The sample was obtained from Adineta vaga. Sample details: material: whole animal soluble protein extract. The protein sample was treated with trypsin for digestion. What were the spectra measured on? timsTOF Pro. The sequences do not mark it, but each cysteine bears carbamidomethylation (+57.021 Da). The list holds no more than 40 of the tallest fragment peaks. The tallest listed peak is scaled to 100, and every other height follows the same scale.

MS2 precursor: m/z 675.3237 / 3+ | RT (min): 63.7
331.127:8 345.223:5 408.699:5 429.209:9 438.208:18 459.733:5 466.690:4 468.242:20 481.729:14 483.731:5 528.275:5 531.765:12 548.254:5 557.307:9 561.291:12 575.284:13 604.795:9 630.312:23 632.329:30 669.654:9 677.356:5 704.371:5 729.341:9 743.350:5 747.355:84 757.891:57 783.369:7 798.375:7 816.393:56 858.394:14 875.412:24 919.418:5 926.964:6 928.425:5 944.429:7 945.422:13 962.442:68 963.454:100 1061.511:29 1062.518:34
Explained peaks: 875.412 (y7), 438.208 (y7²⁺), 962.442 (y8 +S), 481.729 (y8²⁺), 1061.511 (y9 +V), 963.454 (b8), 1062.518 (b9 +V), 743.350 (y6-H2O), 858.394 (y7-NH3), 429.209 (y7-H2O²⁺), 944.429 (y8-H2O), 945.422 (b8-H2O), 669.654 (p-NH3³⁺)
Proposed peptides:
#1 QYLTNDDIVSNTENIER (0.55)